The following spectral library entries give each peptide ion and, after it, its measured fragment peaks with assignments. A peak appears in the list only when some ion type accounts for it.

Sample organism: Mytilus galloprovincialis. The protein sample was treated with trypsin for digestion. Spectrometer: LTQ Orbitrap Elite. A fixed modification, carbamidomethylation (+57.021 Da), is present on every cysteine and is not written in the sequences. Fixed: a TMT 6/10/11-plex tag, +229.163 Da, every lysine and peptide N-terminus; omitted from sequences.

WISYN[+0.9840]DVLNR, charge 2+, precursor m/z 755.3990
136.08 12 imm Y
158.09 7 y1-NH3
175.12 29 y1
230.17 100 cleaved tag
272.13 20 y2-NH3
289.16 6 y2
388.25 20 a1
394.13 7 internal YN[+0.9840]D
416.25 35 b1
501.31 29 y4
529.33 12 b2
599.31 5 y5-NH3
616.34 38 y5
731.37 15 y6
894.45 11 b5
981.46 8 y8
1009.48 32 b6
1094.54 6 y9
ID confidence: almost certain, 99%

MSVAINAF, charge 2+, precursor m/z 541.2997
120.08 12 imm F
157.13 3 internal AI-CO
158.09 7 internal NA-CO
166.09 18 y1
185.13 2 internal AI
186.09 3 internal NA
228.13 2 internal IN
230.17 11 cleaved tag
237.12 4 y2
333.22 5 a1
361.21 10 b1
420.25 4 a2
430.23 3 b2-H2O
448.24 36 b2
519.32 24 a3
529.30 7 b3-H2O
547.31 54 b3
590.35 11 a4
618.35 100 b4
703.43 4 a5
731.43 15 b5
845.47 4 b6
916.52 2 b7
ID confidence: almost certain, 99%